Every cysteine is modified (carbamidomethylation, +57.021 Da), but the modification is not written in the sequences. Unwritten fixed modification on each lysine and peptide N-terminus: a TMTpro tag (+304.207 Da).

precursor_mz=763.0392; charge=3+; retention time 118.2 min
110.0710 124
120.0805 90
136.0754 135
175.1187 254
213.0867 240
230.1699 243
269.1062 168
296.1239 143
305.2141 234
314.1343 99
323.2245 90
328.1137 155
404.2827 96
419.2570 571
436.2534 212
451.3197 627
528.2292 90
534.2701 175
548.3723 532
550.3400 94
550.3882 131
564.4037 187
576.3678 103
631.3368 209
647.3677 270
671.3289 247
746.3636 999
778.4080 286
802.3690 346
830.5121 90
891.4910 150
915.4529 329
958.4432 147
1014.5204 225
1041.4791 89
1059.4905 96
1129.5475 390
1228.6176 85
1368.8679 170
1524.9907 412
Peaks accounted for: y1 +R at 175.1187 | y4 +MLD at 534.2701 | y5 +H at 671.3289 | y6 +M at 802.3690 | y7 +I at 915.4529 | y8 +V at 1014.5204 | y9 +D at 1129.5475 | y10 +V at 1228.6176 | b1 +N at 419.2570 | b3 +PD at 631.3368 | b4 +D at 746.3636 | b6 +PD at 958.4432 | b7 +T at 1059.4905 | b7-H2O at 1041.4791 | int(PD) at 213.0867 | int(MH) at 269.1062 | int(PDT-H2O) at 296.1239 | int(PDT) at 314.1343 | int(PDD) at 328.1137 | int(PDTVD) at 528.2292 | H immonium at 110.0710 | intact tag at 305.2141
Top hit: NPDDPDTVDVIMHMLDR [99%]
Elemental formula: C90[13C]7H156N24[15N]2O33S2
Intensity explained: 58%
Backbone bonds with an ion: 12 of 16
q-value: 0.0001
Neutral mass: 2286.096 Da
Order not fixed by the main ion series: P2-D3, P5-D6, M14-D16

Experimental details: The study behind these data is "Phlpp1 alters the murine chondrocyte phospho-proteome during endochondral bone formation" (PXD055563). Species of origin: Mus musculus. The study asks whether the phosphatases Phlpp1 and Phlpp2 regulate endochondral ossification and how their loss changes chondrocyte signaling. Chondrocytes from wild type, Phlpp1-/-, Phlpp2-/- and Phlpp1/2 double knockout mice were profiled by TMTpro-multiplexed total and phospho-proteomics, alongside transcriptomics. Conditions of this sample: material: chondrocytes; extract: total protein (unenriched); fraction: 08. Enzyme used for proteolysis: trypsin. Run on Orbitrap Fusion Lumos.